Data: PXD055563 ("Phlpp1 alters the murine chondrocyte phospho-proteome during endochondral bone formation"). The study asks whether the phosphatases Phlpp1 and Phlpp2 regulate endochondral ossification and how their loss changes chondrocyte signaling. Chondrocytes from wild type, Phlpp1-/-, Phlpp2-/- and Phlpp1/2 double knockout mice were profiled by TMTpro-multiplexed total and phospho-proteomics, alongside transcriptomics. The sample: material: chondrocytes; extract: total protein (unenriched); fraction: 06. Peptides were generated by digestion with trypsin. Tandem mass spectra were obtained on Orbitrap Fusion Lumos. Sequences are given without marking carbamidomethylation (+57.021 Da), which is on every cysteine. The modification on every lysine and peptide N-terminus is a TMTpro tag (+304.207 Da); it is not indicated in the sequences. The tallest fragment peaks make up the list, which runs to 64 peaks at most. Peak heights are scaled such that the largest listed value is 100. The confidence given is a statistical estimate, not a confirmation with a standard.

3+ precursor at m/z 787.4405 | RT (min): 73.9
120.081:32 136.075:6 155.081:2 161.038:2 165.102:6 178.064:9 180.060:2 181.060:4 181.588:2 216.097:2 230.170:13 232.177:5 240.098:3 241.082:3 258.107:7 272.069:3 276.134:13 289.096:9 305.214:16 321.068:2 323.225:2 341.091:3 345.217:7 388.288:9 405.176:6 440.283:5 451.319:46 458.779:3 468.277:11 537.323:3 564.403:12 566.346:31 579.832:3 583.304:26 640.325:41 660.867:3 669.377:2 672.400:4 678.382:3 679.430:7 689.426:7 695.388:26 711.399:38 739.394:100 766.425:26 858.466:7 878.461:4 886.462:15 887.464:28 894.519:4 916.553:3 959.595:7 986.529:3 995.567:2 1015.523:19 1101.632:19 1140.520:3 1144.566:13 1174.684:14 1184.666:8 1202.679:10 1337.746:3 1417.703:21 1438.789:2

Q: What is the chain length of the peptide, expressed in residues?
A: 15 amino acid residues.

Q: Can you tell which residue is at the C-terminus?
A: K, lysine.

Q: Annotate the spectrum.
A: 136.08 imm(Y), 305.21 cleaved tag, 345.22 b3(2+), 451.32 y1, 458.78 b5(2+), 564.40 y2, 672.40 b3-NH3, 679.43 y3, 689.43 b3, 894.52 y5, 916.55 b5, 995.57 y6, 1101.63 b7, 1174.68 a8, 1184.67 b8-H2O, 1202.68 b8

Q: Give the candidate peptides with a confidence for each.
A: RLDINANTYTSQDLK
Conf.: high